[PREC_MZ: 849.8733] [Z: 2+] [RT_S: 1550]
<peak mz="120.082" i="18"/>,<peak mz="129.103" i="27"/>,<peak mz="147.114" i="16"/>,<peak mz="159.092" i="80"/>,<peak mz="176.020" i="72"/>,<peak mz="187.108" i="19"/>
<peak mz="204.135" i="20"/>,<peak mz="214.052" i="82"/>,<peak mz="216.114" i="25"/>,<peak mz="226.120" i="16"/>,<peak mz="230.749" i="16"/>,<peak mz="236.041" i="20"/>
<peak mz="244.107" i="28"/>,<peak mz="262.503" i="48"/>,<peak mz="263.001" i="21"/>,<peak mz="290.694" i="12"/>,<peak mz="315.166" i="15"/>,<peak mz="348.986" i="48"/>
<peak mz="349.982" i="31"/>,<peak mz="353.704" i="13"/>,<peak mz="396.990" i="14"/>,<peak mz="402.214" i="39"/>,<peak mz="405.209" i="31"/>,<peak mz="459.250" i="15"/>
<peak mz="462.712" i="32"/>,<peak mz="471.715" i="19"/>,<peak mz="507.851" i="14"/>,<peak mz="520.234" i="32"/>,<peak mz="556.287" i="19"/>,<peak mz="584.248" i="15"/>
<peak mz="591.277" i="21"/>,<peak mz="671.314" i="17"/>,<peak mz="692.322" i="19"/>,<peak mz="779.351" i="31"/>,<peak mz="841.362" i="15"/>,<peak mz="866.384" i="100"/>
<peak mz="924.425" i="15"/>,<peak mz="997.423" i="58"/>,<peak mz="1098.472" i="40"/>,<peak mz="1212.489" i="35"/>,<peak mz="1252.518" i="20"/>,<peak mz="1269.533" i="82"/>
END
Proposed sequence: VSGWGNTMSSTADSNK[+57.0215]
Confidence: very weak
Other contenders: VSGWGNTMSSTAD[+57.0215]SNK [very weak]
The peaks do not settle the modification site.
Ion assignments under the best match:
ion	m/z
W immonium	159.09
b2	187.11
y1	204.14
internal GW-CO	216.11
b3-H2O	226.12
internal GW	244.11
y3	405.21
y4	520.23
b6-NH3	584.25
y5	591.28
y6	692.32
y7	779.35
precursor-NH3++	841.36
y8	866.38
y9	997.42
y10	1098.47
y12-NH3	1252.52
y12	1269.53

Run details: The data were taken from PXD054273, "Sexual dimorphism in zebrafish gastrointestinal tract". Organism: Danio rerio. Experimental condition: material: gastrointestinal tract. Enzyme used for proteolysis: trypsin. Mass spectrometer: Q Exactive HF. Fragmentation method: HCD.